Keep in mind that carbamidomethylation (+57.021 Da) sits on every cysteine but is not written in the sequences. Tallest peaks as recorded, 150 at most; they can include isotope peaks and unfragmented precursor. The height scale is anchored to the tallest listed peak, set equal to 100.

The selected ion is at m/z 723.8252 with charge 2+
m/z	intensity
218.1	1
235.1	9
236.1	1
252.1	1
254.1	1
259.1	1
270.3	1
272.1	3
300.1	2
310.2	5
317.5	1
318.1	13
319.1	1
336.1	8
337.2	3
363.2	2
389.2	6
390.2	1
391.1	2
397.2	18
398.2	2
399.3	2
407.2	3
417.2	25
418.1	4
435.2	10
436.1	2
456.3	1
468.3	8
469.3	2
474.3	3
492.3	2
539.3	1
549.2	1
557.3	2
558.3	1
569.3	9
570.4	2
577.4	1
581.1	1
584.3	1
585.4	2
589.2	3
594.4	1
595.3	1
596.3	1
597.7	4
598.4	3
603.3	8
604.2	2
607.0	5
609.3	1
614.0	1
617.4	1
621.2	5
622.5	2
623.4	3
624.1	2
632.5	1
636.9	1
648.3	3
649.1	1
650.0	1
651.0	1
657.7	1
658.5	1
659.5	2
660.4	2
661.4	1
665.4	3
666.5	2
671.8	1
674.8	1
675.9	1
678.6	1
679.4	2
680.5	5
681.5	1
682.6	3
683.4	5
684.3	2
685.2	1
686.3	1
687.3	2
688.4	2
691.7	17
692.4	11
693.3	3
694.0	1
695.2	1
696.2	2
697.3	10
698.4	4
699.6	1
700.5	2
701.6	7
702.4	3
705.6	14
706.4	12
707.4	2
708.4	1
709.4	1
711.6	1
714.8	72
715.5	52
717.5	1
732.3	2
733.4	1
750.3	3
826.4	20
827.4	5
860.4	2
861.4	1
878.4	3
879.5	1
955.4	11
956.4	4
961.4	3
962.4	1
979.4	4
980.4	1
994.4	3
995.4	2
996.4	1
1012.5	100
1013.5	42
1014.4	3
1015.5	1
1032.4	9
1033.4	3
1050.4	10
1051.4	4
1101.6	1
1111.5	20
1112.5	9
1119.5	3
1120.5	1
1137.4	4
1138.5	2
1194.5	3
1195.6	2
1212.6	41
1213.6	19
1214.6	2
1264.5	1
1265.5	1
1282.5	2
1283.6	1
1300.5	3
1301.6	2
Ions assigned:
| m/z | ion |
|---|---|
| 310.2 | y2 +YK |
| 397.2 | y3 +S |
| 468.3 | y4 +A |
| 569.3 | y5 +T |
| 697.3 | y6 +Q |
| 826.4 | y7 +E |
| 955.4 | y8 +E |
| 1012.5 | y9 +G |
| 1111.5 | y10 +V |
| 1212.6 | y11 +T |
| 235.1 | b2 +SM[Oxidation] |
| 336.1 | b3 +T |
| 435.2 | b4 +V |
| 621.2 | b6 +GE |
| 750.3 | b7 +E |
| 878.4 | b8 +Q |
| 979.4 | b9 +T |
| 1050.4 | b10 +A |
| 1137.4 | b11 +S |
| 1300.5 | b12 +Y |
| 679.4 | y6-H2O |
| 994.4 | y9-H2O |
| 1194.5 | y11-H2O |
| 318.1 | b3-H2O |
| 417.2 | b4-H2O |
| 474.3 | b5-H2O |
| 603.3 | b6-H2O |
| 860.4 | b8-H2O |
| 961.4 | b9-H2O |
| 1032.4 | b10-H2O |
| 1119.5 | b11-H2O |
| 1282.5 | b12-H2O |
| 407.2 | a4 |
| 714.8 | parent-H2O²⁺ |
| 398.2 | y3 M+1 |
| 436.1 | b4 M+1 |
| 469.3 | y4 M+1 |
| 570.4 | y5 M+1 |
| 604.2 | b6-H2O M+1 |
| 698.4 | y6 M+1 |
| 827.4 | y7 M+1 |
| 861.4 | b8-H2O M+1 |
| 879.5 | b8 M+1 |
| 956.4 | y8 M+1 |
| 980.4 | b9 M+1 |
| 1013.5 | y9 M+1 |
| 1051.4 | b10 M+1 |
| 1112.5 | y10 M+1 |
| 1138.5 | b11 M+1 |
| 1213.6 | y11 M+1 |
| 1301.6 | b12 M+1 |
Leading candidate: SM[Oxidation]TVGEEQTASYK
Match confidence: 0.99
Modified residues: oxidation on M2
Chemical formula: C59H95N15O25S
Calculated monoisotopic mass: 1445.6344 Da
Mass error: +1.0 ppm
Explained intensity: 67%
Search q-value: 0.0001

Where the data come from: Synthetic tryptic peptide pools, 1 h LC gradient, Orbitrap Fusion Lumos, DDA with HCD, ion trap CID, ETD fragmentation methods. MS2 fragmentation method: CID. Expect fragment mass errors of up to 0.5 m/z. Material: synthetic peptides.